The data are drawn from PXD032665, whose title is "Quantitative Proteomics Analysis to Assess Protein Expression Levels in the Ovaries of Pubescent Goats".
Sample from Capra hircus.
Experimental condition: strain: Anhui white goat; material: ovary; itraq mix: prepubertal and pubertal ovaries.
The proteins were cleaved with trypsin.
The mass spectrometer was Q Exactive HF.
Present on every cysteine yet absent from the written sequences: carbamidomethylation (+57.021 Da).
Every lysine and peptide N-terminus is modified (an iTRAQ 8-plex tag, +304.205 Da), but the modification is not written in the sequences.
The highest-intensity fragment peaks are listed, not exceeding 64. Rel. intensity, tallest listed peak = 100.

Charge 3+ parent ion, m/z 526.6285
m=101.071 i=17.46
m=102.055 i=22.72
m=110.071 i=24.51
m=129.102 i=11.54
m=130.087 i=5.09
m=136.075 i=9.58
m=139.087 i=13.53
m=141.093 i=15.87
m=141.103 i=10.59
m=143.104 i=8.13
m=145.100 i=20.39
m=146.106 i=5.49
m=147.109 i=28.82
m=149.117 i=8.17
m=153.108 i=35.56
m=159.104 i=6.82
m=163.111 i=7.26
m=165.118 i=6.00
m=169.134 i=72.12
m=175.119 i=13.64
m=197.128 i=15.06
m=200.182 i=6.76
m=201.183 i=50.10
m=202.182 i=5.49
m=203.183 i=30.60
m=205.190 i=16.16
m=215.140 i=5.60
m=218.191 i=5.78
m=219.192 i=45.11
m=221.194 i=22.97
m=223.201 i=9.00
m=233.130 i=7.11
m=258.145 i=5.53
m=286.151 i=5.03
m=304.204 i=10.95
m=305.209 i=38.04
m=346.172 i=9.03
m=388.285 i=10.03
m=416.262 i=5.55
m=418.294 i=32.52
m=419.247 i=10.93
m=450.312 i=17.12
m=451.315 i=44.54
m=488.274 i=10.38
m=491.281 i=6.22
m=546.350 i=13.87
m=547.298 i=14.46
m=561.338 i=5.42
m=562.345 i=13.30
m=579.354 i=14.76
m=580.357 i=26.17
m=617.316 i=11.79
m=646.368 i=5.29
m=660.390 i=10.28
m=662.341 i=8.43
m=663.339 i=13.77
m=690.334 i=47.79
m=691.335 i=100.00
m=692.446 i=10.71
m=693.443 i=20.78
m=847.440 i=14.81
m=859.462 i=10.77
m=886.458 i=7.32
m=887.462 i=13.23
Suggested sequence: IQNAGGSVMIQR
Posterior probability: 0.90
Mods: only the fixed ones
Elemental formula: C59[13C]7H116N21[15N]O20S
Theoretical neutral mass: 1576.8662 Da
Matched intensity: 15%
Bond coverage: 8 of 11
Peaks accounted for:
* 101.071 = Q immonium
* 175.119 = y1
* 286.151 = y2-NH3
* 305.209 = whole tag
* 416.262 = y3
* 418.294 = b1
* 546.350 = b2
* 547.298 = y4
* 646.368 = y5
* 660.390 = b3
* 847.440 = y8